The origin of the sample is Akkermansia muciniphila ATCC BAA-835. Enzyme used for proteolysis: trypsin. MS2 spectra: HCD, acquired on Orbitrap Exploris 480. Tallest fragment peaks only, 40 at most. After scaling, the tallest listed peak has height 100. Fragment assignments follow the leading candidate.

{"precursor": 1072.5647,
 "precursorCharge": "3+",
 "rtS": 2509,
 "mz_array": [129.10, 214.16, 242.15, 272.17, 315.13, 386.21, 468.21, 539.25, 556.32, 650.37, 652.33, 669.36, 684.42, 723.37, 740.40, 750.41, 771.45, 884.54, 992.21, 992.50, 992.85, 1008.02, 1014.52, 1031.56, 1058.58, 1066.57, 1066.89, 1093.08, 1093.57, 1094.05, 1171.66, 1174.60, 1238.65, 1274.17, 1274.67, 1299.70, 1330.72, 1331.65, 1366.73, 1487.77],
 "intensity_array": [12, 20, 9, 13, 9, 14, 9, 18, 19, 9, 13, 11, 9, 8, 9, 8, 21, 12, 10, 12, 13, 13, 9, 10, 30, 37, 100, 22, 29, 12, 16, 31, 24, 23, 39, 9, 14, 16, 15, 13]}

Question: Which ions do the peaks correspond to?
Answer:
* 1066.89 = precursor-NH3 3+
* 1274.67 = y23 2+ 13C
* 1066.57 = precursor-H2O 3+
* 1174.60 = y21 2+
* 1058.58 = y9
* 1238.65 = y22 2+
* 1274.17 = y23 2+
* 1093.08 = y20 2+
* 771.45 = y7
* 214.16 = a2
* 556.32 = y5
* 539.25 = b5-NH3
* 1171.66 = y10
* 386.21 = y3
* 1330.72 = y24 2+
* 272.17 = y2
* 1008.02 = y18 2+
* 652.33 = b6-NH3
* 1487.77 = y27 2+
* 884.54 = y8
* 669.36 = b6
* 1031.56 = b9
* 684.42 = y6
* 650.37 = y11 2+
* 242.15 = b2
* 740.40 = b7
* 315.13 = NEA internal
* 468.21 = b4-NH3
* 1299.70 = y11
* 1014.52 = b9-NH3
* 750.41 = y13 2+
* 723.37 = b7-NH3

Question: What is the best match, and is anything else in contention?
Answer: QINEALAKYGIGSIEEAEQLC[+71.0371]LSKGINPR
Certainty: highly likely

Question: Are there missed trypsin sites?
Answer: 2 left uncut: after K8 and K24.

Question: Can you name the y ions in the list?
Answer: y2, y3, y5, y6, y7, y8, y9, y10, y11, y13, y18, y20, y21, y22, y23, y24 and y27.

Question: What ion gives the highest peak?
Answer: The signal at m/z 1066.89 is annotated precursor-NH3 3+: the whole peptide after loss of ammonia.